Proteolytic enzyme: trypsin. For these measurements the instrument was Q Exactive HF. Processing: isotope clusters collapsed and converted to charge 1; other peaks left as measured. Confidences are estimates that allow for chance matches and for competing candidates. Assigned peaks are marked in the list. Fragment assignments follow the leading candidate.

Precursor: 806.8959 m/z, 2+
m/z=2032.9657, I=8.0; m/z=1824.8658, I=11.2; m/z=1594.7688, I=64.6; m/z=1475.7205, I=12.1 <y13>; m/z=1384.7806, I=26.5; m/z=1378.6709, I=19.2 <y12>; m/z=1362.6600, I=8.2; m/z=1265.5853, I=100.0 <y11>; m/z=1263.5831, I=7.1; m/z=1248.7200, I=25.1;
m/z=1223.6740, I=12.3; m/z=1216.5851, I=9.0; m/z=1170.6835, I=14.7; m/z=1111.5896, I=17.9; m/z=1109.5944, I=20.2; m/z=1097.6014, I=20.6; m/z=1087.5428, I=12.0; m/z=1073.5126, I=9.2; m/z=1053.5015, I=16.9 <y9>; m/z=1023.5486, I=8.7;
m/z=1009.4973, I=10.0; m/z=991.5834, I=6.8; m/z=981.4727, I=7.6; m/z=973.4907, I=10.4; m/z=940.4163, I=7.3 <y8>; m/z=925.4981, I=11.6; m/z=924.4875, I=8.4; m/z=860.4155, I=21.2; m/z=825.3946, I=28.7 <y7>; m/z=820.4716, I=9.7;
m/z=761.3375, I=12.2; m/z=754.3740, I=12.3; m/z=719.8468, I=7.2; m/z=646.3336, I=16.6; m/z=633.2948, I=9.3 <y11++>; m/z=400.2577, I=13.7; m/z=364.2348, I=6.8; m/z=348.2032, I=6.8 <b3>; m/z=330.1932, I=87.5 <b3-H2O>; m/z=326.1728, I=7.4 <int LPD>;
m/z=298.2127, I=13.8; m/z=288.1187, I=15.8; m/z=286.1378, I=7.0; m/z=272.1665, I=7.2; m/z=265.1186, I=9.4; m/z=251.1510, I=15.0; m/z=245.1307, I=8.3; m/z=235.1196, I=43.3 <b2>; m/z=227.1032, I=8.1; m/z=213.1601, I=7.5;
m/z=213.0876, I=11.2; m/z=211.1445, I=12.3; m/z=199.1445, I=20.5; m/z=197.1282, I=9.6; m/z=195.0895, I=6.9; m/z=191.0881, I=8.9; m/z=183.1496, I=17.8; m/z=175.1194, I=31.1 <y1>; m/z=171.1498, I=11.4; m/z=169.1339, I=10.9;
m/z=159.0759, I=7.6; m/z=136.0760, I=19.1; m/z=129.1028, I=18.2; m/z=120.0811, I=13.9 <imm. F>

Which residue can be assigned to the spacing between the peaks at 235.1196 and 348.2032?
The spacing of 113.0836 matches leucine or isoleucine (L/I), whose residue mass is 113.0841.

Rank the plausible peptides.
HPLPDLDAFAETMR, almost certain, 99%

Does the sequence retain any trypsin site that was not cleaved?
No site was missed.